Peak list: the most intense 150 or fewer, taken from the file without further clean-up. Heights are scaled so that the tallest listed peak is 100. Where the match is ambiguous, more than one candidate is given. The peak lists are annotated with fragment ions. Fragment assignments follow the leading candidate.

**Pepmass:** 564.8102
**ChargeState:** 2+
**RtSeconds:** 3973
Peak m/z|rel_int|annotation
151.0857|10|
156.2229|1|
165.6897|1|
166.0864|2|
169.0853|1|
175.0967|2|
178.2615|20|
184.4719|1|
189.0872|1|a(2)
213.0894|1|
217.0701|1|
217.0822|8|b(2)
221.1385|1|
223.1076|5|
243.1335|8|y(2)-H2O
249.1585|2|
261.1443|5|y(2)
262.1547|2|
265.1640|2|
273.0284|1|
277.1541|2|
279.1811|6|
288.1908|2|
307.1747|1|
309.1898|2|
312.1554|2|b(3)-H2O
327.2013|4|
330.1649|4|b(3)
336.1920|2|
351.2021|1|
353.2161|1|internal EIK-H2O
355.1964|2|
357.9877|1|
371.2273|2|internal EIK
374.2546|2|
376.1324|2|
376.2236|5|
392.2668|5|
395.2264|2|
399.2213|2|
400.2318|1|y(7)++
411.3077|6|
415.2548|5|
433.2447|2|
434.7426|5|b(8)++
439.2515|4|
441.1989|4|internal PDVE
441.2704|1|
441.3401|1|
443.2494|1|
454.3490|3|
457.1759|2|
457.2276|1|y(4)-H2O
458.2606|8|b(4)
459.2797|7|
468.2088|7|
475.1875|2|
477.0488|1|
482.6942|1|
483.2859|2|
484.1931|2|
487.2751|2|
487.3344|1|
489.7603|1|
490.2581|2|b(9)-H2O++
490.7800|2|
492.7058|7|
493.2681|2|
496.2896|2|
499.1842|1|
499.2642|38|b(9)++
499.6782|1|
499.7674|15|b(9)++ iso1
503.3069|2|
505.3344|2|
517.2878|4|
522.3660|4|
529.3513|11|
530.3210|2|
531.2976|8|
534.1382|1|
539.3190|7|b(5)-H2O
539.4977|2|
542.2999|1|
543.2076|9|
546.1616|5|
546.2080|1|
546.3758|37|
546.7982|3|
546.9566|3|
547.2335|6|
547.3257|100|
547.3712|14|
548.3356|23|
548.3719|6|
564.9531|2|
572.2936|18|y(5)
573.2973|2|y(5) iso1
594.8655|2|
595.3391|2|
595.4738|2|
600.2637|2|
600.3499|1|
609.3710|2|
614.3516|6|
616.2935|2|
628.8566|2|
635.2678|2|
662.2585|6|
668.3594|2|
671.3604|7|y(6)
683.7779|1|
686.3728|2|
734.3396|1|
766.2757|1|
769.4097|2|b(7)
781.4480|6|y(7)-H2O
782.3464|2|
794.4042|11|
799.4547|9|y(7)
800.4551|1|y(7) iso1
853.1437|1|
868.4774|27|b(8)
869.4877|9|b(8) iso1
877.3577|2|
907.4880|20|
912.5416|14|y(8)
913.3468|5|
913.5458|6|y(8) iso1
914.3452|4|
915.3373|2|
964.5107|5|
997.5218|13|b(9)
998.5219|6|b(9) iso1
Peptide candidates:
#1 SEIKVPDVEL, probability 0.99
Modifications: none
Mass error: -1.4 ppm
Backbone bonds with an ion: 7 of 9
Protein: Neuroblast differentiation-associated protein AHNAK (AHNAK, Q09666)
Location: 845-854
Organism: Homo sapiens
Measured neutral mass: 1127.606 Da
Stretches of unproven order: S1-E2, P6-D7

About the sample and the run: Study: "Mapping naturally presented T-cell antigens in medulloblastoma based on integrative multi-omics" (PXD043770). The sample originates from Homo sapiens. Sample details: material: brain tumor tissue; clinical group: medulloblastoma; extract: HLA class I immunoprecipitation (W6/32). Protease: none. Tandem mass spectra were obtained on Orbitrap Fusion Lumos by means of CID fragmentation.